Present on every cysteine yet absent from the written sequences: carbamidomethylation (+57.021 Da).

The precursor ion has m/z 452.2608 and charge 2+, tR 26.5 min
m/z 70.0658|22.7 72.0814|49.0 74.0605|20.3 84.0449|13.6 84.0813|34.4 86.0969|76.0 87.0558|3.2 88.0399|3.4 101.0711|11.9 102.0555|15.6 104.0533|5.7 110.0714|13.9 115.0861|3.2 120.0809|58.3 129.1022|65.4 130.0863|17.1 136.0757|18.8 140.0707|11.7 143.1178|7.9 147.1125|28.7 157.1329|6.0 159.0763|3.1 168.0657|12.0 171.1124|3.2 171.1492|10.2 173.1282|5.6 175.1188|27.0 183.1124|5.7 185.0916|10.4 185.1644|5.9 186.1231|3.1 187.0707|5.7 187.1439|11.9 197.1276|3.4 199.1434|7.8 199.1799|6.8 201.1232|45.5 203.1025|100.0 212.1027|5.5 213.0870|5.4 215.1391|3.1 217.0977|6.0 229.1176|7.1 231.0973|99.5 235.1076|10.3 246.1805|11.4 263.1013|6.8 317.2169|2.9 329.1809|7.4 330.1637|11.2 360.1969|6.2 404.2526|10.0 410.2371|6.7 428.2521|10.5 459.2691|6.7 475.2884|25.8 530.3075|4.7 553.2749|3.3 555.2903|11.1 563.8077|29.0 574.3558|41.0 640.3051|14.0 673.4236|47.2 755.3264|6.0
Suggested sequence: TEVVASAVK
How sure: 99%
Modifications: none
Bond coverage: 7 of 8
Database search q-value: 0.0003
Stretches of unproven order: T1-E2
Peak assignments: immonium V at 72.08, a1 at 74.06, immonium E-H2O at 84.04, immonium K-NH3 at 84.08, immonium E at 102.06, y1-H2O at 129.10, y1-NH3 at 130.09, int VA-CO at 143.12, y1 at 147.11, int AS at 159.08, int VA at 171.11, int VV-CO at 171.15, int VV at 199.14, int EV-CO at 201.12, a2 at 203.10, b2-H2O at 213.09, int EV at 229.12, b2 at 231.10, y2 at 246.18, y3 at 317.22, int VASA at 329.18, b3 at 330.16, y4 at 404.25, y5 at 475.29, y6 at 574.36, y7 at 673.42

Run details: The protease here was trypsin.